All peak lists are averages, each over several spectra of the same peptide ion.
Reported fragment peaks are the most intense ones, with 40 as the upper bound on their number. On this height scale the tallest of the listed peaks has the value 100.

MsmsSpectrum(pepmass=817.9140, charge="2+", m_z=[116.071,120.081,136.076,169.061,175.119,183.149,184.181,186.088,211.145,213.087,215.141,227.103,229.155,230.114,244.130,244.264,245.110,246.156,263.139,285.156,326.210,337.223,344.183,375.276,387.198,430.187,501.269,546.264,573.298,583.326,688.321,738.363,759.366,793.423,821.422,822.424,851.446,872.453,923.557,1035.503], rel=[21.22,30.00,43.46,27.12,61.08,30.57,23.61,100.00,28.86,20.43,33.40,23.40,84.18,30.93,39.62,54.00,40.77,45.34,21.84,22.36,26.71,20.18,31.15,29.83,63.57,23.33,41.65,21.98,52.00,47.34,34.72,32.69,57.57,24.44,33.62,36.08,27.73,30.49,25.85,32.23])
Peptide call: GVAIMQYLADSVPDR
ID confidence: 0.99
Other contenders: nothing close
Modifications: none
Elemental formula: C71H115N19O23S
Calculated mass: 1633.8134 Da
Matched intensity: 25%
Cleavages seen: 7 of 14
From protein: Glutathione S-transferase GstA (gstA, P0A9D2)
Protein's organism: Escherichia coli
Order taken from the database: G1-Q6, S11-V12, P13-D14
Annotation: 175.119: y1, 387.198: y3, 573.298: y5, 688.321: y6, 759.366: y7, 872.453: y8, 1035.503: y9, 136.076: immonium Y

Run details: This sample is of Escherichia coli origin. Fragmentation = HCD.